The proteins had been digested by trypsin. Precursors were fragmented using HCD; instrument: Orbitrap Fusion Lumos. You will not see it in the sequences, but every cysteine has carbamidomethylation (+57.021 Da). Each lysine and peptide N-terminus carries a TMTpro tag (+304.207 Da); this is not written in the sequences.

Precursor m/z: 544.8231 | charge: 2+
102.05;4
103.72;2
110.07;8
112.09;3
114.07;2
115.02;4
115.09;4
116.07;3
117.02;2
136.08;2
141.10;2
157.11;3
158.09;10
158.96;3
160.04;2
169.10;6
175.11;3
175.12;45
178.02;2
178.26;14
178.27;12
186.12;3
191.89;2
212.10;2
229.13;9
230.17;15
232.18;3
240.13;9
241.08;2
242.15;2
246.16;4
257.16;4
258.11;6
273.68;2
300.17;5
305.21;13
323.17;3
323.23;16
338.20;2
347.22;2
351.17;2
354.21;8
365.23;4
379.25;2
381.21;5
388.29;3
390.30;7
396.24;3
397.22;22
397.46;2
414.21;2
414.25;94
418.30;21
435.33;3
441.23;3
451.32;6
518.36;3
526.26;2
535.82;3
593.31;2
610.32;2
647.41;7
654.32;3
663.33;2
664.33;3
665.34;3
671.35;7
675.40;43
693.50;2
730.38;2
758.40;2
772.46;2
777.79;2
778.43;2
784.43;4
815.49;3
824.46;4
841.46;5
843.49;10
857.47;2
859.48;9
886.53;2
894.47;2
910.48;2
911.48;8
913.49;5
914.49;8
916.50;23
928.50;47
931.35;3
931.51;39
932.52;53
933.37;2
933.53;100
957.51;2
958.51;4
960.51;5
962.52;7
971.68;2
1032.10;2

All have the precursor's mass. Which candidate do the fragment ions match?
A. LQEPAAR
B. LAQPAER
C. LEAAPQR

Best fit: A
Counting the matched b and y ions gives 8 for A, 3 for B and 3 for C.

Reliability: probable, 95%
Ion assignments: 175.12 (y1), 246.16 (y2), 414.25 (y4), 671.35 (y6), 418.30 (b1), 675.40 (b3), 772.46 (b4), 843.49 (b5), 157.11 (y1-H2O), 158.09 (y1-NH3), 229.13 (y2-NH3), 300.17 (y3-NH3), 396.24 (y4-H2O), 397.22 (y4-NH3), 526.26 (y5-NH3), 654.32 (y6-NH3), 390.30 (a1), 518.36 (a2), 647.41 (a3), 535.82 (parent-H2O 2+), 240.13 (int. PAA), 102.05 (imm E), 112.09 (imm R-NH3), 305.21 (intact tag)